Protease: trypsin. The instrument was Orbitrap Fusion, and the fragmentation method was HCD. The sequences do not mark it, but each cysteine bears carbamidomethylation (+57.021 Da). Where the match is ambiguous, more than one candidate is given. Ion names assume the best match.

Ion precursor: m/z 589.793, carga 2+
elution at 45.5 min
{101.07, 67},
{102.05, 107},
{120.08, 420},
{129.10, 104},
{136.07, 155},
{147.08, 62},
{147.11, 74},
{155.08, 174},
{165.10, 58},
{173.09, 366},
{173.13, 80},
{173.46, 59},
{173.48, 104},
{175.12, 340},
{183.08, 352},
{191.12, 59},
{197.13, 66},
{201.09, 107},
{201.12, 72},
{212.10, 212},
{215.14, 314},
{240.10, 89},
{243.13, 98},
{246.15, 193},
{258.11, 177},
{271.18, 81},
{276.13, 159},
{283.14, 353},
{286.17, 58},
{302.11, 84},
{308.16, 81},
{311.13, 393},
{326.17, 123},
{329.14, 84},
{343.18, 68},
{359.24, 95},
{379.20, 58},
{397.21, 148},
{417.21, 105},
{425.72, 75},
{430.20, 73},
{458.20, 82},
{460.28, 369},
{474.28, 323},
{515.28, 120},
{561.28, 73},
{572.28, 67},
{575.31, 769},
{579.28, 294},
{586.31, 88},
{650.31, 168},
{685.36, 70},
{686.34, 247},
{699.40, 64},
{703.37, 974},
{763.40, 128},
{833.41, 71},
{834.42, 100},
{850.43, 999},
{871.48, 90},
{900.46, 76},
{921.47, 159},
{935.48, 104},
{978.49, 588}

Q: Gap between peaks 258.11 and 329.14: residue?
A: The step is 71.03; alanine (A) has residue mass 71.04 and matches it.

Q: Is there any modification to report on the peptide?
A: No.

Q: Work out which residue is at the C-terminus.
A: That is arginine (R).

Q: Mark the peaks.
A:
Q immonium: 101.07
a1: 102.05
F immonium: 120.08
a2: 173.09
y1: 175.12
b2-H2O: 183.08
internal TI-H2O: 197.13
b2: 201.09
internal TI: 215.14
b3-H2O: 240.10
y2: 246.15
b3: 258.11
internal FQ: 276.13
internal TIA: 286.17
b4-H2O: 311.13
b4: 329.14
y6-H2O++: 343.18
y3: 359.24
y7-NH3++: 417.21
y7++: 425.72
b5-H2O: 458.20
y4: 460.28
y5: 575.31
y6-H2O: 685.36
y6-NH3: 686.34
y6: 703.37
y7-NH3: 833.41
y7: 850.43
y8: 921.47
y9: 978.49

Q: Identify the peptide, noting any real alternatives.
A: EAGAFQDTIAR
Est. probability: 0.99

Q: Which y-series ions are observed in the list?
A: y1, y2, y3, y4, y5, y6, y7, y8 and y9.

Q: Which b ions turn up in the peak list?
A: b2, b3 and b4.